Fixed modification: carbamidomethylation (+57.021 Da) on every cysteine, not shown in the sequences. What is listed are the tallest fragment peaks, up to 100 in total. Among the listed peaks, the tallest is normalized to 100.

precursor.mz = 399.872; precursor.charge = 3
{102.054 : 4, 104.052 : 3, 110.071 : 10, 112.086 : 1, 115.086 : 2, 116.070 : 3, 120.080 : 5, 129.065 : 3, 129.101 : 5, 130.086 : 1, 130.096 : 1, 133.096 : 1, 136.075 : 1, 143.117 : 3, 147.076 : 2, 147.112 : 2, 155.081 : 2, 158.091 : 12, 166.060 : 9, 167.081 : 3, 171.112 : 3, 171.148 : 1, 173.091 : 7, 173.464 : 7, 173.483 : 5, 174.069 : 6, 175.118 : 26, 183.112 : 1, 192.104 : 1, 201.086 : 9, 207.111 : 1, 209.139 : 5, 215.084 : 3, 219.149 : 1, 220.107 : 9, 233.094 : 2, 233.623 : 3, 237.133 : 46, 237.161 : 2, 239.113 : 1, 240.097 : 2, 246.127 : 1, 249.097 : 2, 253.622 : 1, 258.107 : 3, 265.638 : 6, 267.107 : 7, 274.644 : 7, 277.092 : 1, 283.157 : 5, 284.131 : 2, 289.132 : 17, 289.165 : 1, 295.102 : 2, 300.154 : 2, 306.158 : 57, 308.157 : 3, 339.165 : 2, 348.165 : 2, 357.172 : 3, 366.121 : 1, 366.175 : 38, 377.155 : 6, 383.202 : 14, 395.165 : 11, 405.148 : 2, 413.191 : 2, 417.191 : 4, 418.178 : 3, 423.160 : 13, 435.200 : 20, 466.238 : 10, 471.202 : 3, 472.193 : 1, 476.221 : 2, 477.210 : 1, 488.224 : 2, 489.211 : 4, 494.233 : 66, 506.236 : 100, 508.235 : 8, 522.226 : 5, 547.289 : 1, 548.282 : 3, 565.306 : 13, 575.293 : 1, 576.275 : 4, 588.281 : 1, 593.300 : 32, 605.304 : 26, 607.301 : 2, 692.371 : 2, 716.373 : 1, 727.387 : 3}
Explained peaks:
102.054	immonium E
104.052	immonium M
110.071	immonium H
112.086	immonium R-NH3
143.117	int VA-CO
158.091	y1-NH3+
171.112	int VA
173.091	int AE-CO
175.118	y1+
201.086	int AE
209.139	a2+
237.133	b2+
239.113	int HE-CO
240.097	int EQ-H2O
249.097	int HE-H2O
253.622	y4++
258.107	int EQ
267.107	int HE
289.132	y2-NH3+
300.154	int VAE
306.158	y2+
348.165	b3-H2O+
366.175	b3+
377.155	int HEQ-H2O
395.165	int HEQ
417.191	y3-H2O+
418.178	y3-NH3+
435.200	y3+
466.238	a4+
476.221	b4-H2O+
477.210	b4-NH3+
488.224	y4-H2O+
489.211	y4-NH3+
494.233	b4+
506.236	y4+
565.306	a5+
575.293	b5-H2O+
576.275	b5-NH3+
588.281	y5-NH3+
593.300	b5+
605.304	y5+
692.371	b6+
Likeliest peptide: VHEQVVAEMR, 99%
Elemental formula: C50H84N16O16S
Calculated mass: 1196.5972 Da
Cleavages seen: 8 of 9
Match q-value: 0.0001
Protein: Myosin-9 (ROHU_007239, A0A498MEV5)
Measured neutral mass: 1196.594 Da
Residues the ladder does not order: V1-H2

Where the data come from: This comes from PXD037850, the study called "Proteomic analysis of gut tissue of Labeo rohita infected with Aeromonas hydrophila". Source species: Labeo rohita. Conditions of this sample: material: intestine tissue; treatment: vehicle (PBS injection); time: 48 hours post infection. Proteolysis: trypsin. The instrument in this experiment was Orbitrap Fusion; ions were fragmented by HCD.